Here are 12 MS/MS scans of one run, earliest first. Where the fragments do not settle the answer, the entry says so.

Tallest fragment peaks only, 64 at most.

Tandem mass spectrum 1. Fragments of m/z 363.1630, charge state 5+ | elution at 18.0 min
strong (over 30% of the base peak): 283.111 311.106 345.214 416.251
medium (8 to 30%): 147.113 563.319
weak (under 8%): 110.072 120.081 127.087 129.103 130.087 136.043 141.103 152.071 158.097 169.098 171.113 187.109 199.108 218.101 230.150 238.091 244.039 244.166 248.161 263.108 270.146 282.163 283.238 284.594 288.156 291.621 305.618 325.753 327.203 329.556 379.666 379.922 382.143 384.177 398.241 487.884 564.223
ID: DVM[Oxidation]AHVHTFGHC[Carbamidomethyl]C[Carbamidomethyl]PK
Conf.: 0.35
Assignments: imm(H) 110.072 | imm(F) 120.081 | y1-H2O 129.103 | y1-NH3 130.087 | y1 147.113 | a2 187.109 | y2 244.166 | y4 564.223

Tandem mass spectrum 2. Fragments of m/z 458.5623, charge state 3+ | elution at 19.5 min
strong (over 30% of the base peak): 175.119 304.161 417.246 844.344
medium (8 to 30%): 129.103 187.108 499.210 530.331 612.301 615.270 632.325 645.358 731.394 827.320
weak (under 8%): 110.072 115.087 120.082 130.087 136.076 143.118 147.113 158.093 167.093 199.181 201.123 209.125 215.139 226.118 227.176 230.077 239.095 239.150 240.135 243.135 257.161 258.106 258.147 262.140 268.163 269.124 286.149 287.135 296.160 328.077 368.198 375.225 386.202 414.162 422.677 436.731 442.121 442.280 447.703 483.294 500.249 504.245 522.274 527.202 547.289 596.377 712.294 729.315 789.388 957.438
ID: KQEGGDNDLIER
Conf.: 0.99
Calculated mass: 1372.6583 Da | Source protein: Adenylosuccinate lyase (ADSL, P30566) | Location: 415-426 | Protein's organism: Homo sapiens
Assignments: y1-NH3 158.093 | y1 175.119 | LI-CO internal 199.181 | y3^2+ 209.125 | IE-CO internal 215.139 | LI internal 227.176 | DN internal 230.077 | b2-H2O 239.150 | b2-NH3 240.135 | IE internal 243.135 | b2 257.161 | y2-H2O 286.149 | y2-NH3 287.135 | y2 304.161 | b3-H2O 368.198 | b3 386.202 | b8-NH3^2+ 414.162 | y3 417.246 | b8^2+ 422.677 | b5 500.249 | y4 530.331 | b6 615.270 | y5 645.358 | b7-NH3 712.294 | b7 729.315 | b8-NH3 827.320 | b8 844.344 | b9 957.438

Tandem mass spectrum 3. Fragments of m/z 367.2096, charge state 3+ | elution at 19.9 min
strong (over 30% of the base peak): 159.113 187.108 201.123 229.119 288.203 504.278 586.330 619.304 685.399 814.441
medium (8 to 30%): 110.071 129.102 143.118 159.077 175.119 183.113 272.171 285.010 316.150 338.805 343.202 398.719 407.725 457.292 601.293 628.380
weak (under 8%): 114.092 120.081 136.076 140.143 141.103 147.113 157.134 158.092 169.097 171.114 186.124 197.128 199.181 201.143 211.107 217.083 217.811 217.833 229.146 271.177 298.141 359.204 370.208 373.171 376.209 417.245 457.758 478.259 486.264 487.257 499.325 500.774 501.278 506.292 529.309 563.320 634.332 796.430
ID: VSVEVEK[Carbamidomethyl]PR
Conf.: 0.75
Assignments: y1-NH3 158.092 | a2 159.113 | b2-H2O 169.097 | y1 175.119 | b2 187.108 | VE-CO internal 201.123 | VE-H2O internal 211.107 | VE internal 229.119 | y3^2+ 229.146 | y2 272.171 | SVE-H2O internal 298.141 | SVE internal 316.150 | y5^2+ 343.202 | y6-H2O^2+ 398.719 | y6^2+ 407.725 | y3 457.292 | y8^2+ 500.774 | y8^2+ M+1 501.278 | y4 586.330 | y5 685.399 | y6-H2O 796.430 | y6 814.441

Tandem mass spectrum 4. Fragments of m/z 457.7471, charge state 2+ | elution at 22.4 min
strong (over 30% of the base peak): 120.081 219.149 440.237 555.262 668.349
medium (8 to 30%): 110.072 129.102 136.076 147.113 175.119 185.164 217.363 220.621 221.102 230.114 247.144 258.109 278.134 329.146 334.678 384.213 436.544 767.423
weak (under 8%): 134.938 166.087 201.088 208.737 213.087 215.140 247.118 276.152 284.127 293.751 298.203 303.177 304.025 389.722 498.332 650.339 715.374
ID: FVIDHQR
Conf.: 0.99
Calculated mass: 913.4770 Da | Source protein: Serine palmitoyltransferase 1 (SPTLC1, O15269) | Location: 323-329 | Protein's organism: Homo sapiens
Assignments: imm(H) 110.072 | imm(F) 120.081 | y1 175.119 | a2 219.149 | b2 247.144 | y4^2+ 278.134 | y2 303.177 | y5^2+ 334.678 | y6^2+ 384.213 | y3 440.237 | y4 555.262 | y5-H2O 650.339 | y5 668.349 | y6 767.423

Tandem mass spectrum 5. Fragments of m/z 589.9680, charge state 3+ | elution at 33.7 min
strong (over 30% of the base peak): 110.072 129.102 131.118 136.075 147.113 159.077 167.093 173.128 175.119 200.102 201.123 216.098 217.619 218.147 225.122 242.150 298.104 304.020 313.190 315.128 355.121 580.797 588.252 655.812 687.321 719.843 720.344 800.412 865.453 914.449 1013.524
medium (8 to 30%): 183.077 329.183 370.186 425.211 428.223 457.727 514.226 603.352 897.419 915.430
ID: LQAQQDAVNIVC[Carbamidomethyl]H[Carbamidomethyl]SK
Conf.: 0.75
Assignments: imm(H) 110.072 | y1-H2O 129.102 | y1 147.113 | QA internal 200.102 | b2-NH3 225.122 | b2 242.150 | b3 313.190 | QDA internal 315.128 | C[Carbamidomethyl]H[Carbamidomethyl] internal 355.121 | y3 428.223 | y7^2+ 457.727 | y4 588.252 | y11-NH3^2+ 655.812 | y5 687.321 | y12-NH3^2+ 719.843 | y12-NH3^2+ M+1 720.344 | y6 800.412 | y7-NH3 897.419 | y7 914.449 | y8 1013.524

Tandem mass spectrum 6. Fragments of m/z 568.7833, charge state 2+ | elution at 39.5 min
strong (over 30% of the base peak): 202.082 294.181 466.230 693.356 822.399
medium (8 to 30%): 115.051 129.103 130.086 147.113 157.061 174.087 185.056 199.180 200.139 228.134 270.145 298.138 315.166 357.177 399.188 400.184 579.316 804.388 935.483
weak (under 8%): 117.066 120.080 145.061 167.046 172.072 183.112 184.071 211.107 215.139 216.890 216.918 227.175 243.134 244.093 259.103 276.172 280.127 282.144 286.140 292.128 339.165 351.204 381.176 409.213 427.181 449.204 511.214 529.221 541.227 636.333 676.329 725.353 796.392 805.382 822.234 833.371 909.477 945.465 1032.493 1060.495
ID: SNLENID[Carbamidomethyl]FK
Conf.: 0.75
Assignments: imm(F) 120.080 | y1-H2O 129.103 | y1-NH3 130.086 | y1 147.113 | a2 174.087 | b2-H2O 184.071 | b2-NH3 185.056 | NL-CO internal 200.139 | b2 202.082 | LE-CO internal 215.139 | NL internal 228.134 | LE internal 243.134 | EN internal 244.093 | y2-H2O 276.172 | ID[Carbamidomethyl] internal 286.140 | y2 294.181 | b3-NH3 298.138 | b3 315.166 | NLE-H2O internal 339.165 | NLE internal 357.177 | NID[Carbamidomethyl] internal 400.184 | b4-NH3 427.181 | y3-NH3 449.204 | y3 466.230 | b5-NH3 541.227 | y4 579.316 | y5-NH3 676.329 | y5 693.356 | y6-H2O 804.388 | y6 822.399 | y7 935.483 | y8-NH3 1032.493

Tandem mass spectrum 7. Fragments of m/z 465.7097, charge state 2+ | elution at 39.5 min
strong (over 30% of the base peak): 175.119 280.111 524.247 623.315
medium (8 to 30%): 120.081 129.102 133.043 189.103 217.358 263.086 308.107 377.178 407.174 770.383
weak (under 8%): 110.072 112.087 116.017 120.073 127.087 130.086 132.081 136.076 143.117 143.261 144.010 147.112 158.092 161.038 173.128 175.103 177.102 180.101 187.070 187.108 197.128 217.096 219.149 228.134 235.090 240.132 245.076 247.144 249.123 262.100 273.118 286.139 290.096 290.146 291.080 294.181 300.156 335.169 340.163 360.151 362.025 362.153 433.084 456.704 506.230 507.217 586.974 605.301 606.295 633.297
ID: C[Carbamidomethyl]FVFSDR
Conf.: 0.99
Calculated mass: 929.4065 Da | Source protein: Adenylosuccinate lyase (ADSL, P30566) | Location: 27-33 | Protein's organism: Homo sapiens
Assignments: imm(R-NH3) 112.087 | imm(F) 120.081 | a1 133.043 | y1-NH3 158.092 | y1 175.119 | FV-CO internal 219.149 | FV internal 247.144 | y2-NH3 273.118 | a2 280.111 | b2-H2O 290.096 | y2 290.146 | b2 308.107 | y3-NH3 360.151 | y3 377.178 | b3 407.174 | precursor-H2O^2+ 456.704 | y4-NH3 507.217 | y4 524.247 | y5-H2O 605.301 | y5-NH3 606.295 | y5 623.315 | y6 770.383

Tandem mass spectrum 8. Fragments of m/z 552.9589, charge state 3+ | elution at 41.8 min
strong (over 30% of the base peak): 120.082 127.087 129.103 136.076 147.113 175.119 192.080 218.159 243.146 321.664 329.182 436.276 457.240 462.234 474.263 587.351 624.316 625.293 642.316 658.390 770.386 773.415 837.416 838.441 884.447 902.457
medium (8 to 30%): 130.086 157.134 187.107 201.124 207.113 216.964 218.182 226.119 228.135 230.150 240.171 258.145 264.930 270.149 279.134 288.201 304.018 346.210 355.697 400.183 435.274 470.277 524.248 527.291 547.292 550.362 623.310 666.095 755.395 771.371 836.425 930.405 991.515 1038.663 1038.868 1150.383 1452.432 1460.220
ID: NKLND[Carbamidomethyl]LEDALQQAK
Conf.: 0.70
Assignments: y1-H2O 129.103 | y1-NH3 130.086 | y1 147.113 | y2-NH3 201.124 | b2-NH3 226.119 | LN internal 228.135 | b2 243.146 | b5^2+ 321.664 | y3-NH3 329.182 | y3 346.210 | LND[Carbamidomethyl] internal 400.183 | y4-NH3 457.240 | b4 470.277 | y4 474.263 | y5 587.351 | b5-H2O 624.316 | b5-NH3 625.293 | b5 642.316 | y6 658.390 | b6 755.395 | y7 773.415 | b7 884.447 | y8 902.457

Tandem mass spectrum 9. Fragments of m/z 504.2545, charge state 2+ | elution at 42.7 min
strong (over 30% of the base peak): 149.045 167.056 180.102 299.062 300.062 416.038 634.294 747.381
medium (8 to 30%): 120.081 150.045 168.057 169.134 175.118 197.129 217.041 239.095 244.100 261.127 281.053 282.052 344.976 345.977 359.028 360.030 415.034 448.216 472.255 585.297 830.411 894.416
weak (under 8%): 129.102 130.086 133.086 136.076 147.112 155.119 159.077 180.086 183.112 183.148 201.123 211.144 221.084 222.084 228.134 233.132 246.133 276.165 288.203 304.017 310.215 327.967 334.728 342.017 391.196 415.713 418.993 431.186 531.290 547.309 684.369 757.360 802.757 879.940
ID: LM[Oxidation]IWD[Carbamidomethyl]TR
Conf.: 0.75
Assignments: y1 175.118 | b2-CH4SO 197.129 | a2 233.132 | b2 261.127 | y2 276.165 | b3-CH4SO 310.215 | y3-NH3 431.186 | y3 448.216 | precursor-CH4SO^2+ 472.255 | y4 634.294 | y5 747.381 | y6-CH4SO 830.411 | y6 894.416

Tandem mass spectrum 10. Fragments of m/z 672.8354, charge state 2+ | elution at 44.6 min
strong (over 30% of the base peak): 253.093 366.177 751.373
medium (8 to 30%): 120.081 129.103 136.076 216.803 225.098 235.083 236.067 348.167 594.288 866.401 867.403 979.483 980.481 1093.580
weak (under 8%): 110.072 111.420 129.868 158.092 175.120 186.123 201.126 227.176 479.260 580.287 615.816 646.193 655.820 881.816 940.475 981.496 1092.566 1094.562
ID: DHLLDPSSFTGR
Conf.: 0.90
Calculated mass: 1343.6470 Da | Source protein: Adenylosuccinate lyase (ADSL, P30566) | Location: 441-452 | Protein's organism: Homo sapiens
Assignments: imm(H) 110.072 | imm(F) 120.081 | y1-NH3 158.092 | y1 175.120 | a2 225.098 | LL internal 227.176 | b2-H2O 235.083 | b2 253.093 | b3-H2O 348.167 | b3 366.177 | b4 479.260 | b5 594.288 | y7 751.373 | y8 866.401 | y8 M+1 867.403 | y9 979.483 | y10 1092.566

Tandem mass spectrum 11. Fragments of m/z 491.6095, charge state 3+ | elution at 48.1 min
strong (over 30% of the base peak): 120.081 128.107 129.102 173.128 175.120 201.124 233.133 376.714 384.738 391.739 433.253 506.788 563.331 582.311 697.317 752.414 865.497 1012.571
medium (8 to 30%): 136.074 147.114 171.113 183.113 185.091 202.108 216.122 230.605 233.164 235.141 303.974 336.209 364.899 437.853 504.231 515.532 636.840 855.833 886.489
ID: VTM[Oxidation]LFLGLH[Carbamidomethyl]NVR
Conf.: 0.70
Assignments: imm(F) 120.081 | LG internal 171.113 | a2 173.128 | y1 175.120 | b2-H2O 183.113 | b2 201.124 | y6^2+ 376.714 | y7^2+ 433.253 | y8^2+ 506.788 | y9^2+ 563.331 | y4 582.311 | y10^2+ 636.840 | y6 752.414 | y7 865.497 | y8 1012.571

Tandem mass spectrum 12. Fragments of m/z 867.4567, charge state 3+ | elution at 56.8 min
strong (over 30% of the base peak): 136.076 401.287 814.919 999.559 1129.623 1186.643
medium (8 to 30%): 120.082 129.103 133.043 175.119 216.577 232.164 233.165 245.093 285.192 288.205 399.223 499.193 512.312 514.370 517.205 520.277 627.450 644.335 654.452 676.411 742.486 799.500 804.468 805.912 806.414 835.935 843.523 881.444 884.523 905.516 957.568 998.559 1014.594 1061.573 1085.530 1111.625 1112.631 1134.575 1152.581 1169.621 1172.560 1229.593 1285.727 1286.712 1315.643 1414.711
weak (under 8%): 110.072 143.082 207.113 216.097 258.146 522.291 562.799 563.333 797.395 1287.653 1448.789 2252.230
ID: AAGIIHLGATSC[Carbamidomethyl]YVGD[Carbamidomethyl]NTDLIILR
Conf.: 0.60
Other contenders: AAGIIHLGATSC[Carbamidomethyl]YVGDNTD[Carbamidomethyl]LIILR, probability 0.10
Assignments under the best match: imm(H) 110.072 | imm(C(cam)) 133.043 | imm(Y) 136.076 | b2 143.082 | y1 175.119 | NT internal 216.097 | y2 288.205 | y3 401.287 | y4 514.370 | b6 563.333 | y5 627.450 | b7 676.411 | y6 742.486 | b9 804.468 | y7 843.523 | b10 905.516 | y8 957.568 | y9-H2O 1111.625 | y9 1129.623 | b12-H2O 1134.575 | b12 1152.581 | y10-NH3 1169.621 | y10 1186.643 | y11 1285.727 | a13 1287.653 | b13 1315.643 | b14 1414.711 | y12 1448.789

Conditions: Source organism: Homo sapiens. Cleavage enzyme: trypsin. For these measurements the instrument was Q Exactive and fragmentation was done by HCD.